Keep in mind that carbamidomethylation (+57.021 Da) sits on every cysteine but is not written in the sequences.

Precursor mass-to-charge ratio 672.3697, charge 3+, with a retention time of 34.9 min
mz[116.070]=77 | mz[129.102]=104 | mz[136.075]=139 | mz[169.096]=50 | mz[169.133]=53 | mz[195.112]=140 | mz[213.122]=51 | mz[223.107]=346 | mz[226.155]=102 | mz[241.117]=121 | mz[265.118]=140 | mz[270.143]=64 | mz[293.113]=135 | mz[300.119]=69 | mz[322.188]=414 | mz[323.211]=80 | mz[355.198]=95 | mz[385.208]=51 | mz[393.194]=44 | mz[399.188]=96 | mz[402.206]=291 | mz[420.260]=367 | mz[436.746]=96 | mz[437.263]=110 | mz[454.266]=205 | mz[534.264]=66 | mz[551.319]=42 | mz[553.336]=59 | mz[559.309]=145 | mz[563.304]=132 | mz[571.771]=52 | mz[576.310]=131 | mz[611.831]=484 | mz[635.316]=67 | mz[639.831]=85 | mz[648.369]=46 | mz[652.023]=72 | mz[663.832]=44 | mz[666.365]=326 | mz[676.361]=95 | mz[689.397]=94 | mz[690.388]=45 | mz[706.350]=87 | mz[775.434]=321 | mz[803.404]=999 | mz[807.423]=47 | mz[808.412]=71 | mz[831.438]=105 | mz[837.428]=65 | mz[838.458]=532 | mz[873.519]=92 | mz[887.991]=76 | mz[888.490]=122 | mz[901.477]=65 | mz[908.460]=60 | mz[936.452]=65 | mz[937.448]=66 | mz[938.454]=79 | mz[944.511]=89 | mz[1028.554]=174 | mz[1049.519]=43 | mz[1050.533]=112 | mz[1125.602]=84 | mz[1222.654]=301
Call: [+42.0106]-TPVPEKVPPPKPATPDFR (99%)
Formula: C94H147N23O26 | Calculated monoisotopic mass: 2014.0888 Da | Backbone bonds with an ion: 10 of 17 | Protein: Myosin light chain kinase, smooth muscle (MYLK, Q15746) | Location: 965-982 | Organism: Homo sapiens
Peak identities: 116.070 is a1 | 169.096 is internal-PA | 195.112 is internal-PP | 213.122 is a2 | 223.107 is b2-H2O | 226.155 is internal-PK | 241.117 is b2 | 270.143 is internal-PAT | 322.188 is y2 | 355.198 is internal-PEK | 402.206 is y7^2+ | 420.260 is internal-PPPK | 436.746 is b8-H2O^2+ | 454.266 is internal-VPEK | 534.264 is y4 | 551.319 is internal-PVPEK | 559.309 is y15^3+ | 563.304 is y10^2+ | 611.831 is y11^2+ | 635.316 is y5 | 648.369 is internal-PEKVPP | 666.365 is precursor-H2O^3+ | 676.361 is b6-H2O | 706.350 is y6 | 775.434 is b7-H2O | 803.404 is y7 | 838.458 is y15^2+ | 887.991 is y16^2+ | 888.490 is y16^2+ iso1 | 1028.554 is y9 | 1125.602 is y10 | 1222.654 is y11

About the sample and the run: Sample: Homo sapiens. Proteolysis: trypsin. Spectra were acquired by HCD fragmentation.